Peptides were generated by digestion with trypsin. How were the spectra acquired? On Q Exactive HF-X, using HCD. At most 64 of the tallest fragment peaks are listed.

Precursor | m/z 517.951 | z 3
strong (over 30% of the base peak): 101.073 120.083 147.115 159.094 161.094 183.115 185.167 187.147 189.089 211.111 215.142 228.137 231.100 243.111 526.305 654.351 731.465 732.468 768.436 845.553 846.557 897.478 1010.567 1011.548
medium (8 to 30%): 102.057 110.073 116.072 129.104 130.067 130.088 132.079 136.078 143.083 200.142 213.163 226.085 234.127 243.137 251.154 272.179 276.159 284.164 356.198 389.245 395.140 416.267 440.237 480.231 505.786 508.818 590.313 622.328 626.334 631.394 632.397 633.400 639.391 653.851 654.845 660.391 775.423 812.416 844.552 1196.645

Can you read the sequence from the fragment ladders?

The precursor ion (m/z 517.951, charge 3+) has a neutral mass of 1550.831 Da.

Series: y; read from: C-terminus; start: water plus a proton (19.018):
y1 147.115: +128.097 = K
y2 276.159: +129.044 = E
y3 389.245: +113.086 = L/I
y4 526.305: +137.060 = H
y5 639.391: +113.086 = L/I
y6 768.436: +129.045 = E
y7 897.478: +129.042 = E
y8 1010.567: +113.089 = L/I
y9 1196.645: +186.078 = W
How far from the last y ion to MH+? 355.19 = a stretch of undetermined residues

The b series goes from the N-terminus, and its starting value is a proton (1.007):
b2 228.137: +227.130 = a gap, perhaps A + R, or L/I + N, or Q + V
b3 356.198: +128.061 = Q

What the steps support is [gap 227.130]QWLEELHLEK; they leave the rest open. L is written for L/I.

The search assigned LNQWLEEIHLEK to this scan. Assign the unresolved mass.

227.130 = LN (calculated 227.127)
Total: 1550.809 Da calculated, 1550.831 Da from the precursor.

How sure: 99%
Matched peaks: 101.073 (imm Q), 102.057 (imm E), 110.073 (imm H), 129.104 (y1-H2O), 130.088 (y1-NH3), 147.115 (y1), 159.094 (imm W), 200.142 (a2), 211.111 (b2-NH3), 228.137 (b2), 276.159 (y2), 356.198 (b3), 389.245 (y3), 440.237 (y7-H2O 2+), 505.786 (y8 2+), 526.305 (y4), 590.313 (y9-NH3 2+), 639.391 (y5), 653.851 (y10-H2O 2+), 654.351 (y10-H2O 2+ isotope), 768.436 (y6), 897.478 (y7), 1010.567 (y8), 1196.645 (y9)